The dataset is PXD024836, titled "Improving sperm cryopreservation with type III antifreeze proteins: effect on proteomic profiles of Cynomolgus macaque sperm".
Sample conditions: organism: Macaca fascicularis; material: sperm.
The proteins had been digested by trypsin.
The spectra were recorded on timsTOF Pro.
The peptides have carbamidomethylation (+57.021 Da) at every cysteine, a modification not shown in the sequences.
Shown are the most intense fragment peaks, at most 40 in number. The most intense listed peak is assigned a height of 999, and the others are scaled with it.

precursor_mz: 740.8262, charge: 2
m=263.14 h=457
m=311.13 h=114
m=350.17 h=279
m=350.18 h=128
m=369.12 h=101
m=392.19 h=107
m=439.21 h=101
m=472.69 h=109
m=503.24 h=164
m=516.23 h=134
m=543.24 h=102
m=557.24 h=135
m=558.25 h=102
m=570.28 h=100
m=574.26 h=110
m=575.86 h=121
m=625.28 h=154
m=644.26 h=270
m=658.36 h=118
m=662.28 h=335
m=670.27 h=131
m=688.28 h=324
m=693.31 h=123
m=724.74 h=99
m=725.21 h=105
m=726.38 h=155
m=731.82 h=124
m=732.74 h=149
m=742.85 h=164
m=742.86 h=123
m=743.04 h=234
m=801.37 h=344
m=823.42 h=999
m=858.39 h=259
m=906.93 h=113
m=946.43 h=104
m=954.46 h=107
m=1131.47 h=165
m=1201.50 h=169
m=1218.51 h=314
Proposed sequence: THSTSSSLGSGESPF, probability 0.65 / THSTSSSIGSGESPF, probability 0.25 / other, probability 0.10
Observed mass: 1479.638 Da
Matched peaks for the first candidate: 263.14 (y2); 350.17 (y3); 557.24 (b12-H2O^2+); 662.28 (y7-H2O); 670.27 (b7-H2O); 688.28 (b7); 731.82 (parent-H2O^2+); 801.37 (b8); 858.39 (b9); 1131.47 (b12); 1218.51 (b13)